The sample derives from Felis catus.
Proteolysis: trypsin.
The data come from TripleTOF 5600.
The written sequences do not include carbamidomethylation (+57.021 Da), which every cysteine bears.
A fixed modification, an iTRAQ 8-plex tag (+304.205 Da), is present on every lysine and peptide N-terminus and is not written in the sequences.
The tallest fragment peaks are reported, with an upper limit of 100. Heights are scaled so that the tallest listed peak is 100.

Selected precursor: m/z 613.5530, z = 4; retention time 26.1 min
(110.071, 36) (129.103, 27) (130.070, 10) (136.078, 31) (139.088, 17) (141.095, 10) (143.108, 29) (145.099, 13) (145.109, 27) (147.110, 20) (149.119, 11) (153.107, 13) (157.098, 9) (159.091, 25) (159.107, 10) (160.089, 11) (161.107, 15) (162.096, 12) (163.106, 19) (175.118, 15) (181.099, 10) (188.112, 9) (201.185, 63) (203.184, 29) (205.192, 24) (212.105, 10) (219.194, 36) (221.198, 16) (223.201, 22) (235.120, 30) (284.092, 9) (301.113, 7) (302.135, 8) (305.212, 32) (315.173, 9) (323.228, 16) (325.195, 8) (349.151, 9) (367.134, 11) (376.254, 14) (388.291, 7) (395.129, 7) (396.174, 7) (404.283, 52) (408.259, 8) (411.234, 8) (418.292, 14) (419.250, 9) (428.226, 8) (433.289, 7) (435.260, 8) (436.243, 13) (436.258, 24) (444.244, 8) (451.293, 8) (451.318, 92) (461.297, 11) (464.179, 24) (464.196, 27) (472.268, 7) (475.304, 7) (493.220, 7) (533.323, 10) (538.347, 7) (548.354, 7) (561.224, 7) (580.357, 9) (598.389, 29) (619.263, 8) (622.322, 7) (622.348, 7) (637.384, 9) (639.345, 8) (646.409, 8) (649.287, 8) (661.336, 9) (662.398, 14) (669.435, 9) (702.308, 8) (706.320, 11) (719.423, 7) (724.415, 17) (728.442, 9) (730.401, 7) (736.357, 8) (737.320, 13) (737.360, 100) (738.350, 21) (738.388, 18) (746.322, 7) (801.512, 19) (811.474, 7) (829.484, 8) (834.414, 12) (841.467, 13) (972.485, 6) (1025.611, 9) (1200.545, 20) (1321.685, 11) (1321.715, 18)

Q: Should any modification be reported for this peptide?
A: No, nothing to report.

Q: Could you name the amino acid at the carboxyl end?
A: K, lysine.

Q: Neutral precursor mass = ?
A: M = (m/z − 1.00728) × 4 = 2450.183 Da.

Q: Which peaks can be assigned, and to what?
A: 110.071 [H immonium], 159.091 [W immonium], 301.113 [QGD internal], 305.212 [cleaved tag], 367.134 [HND internal], 408.259 [a1], 436.258 [b1], 451.318 [y1], 598.389 [y2], 622.322 [b2], 669.435 [y3], 706.320 [b9^2], 737.360 [b3], 834.414 [b4], 841.467 [y5], 1200.545 [b7]

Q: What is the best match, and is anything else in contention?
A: MWDPHNDPNAQGDAFK (99%)

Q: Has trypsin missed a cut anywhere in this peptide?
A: There are none.

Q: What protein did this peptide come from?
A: U1 small nuclear ribonucleoprotein 70 kDa (SNRNP70, A0ABI7YGJ2), residues 88 to 103.

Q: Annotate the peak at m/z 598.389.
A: Ion: y2. m/z: 598.389. Corresponds to the last 2 residues (FK), charge 1+.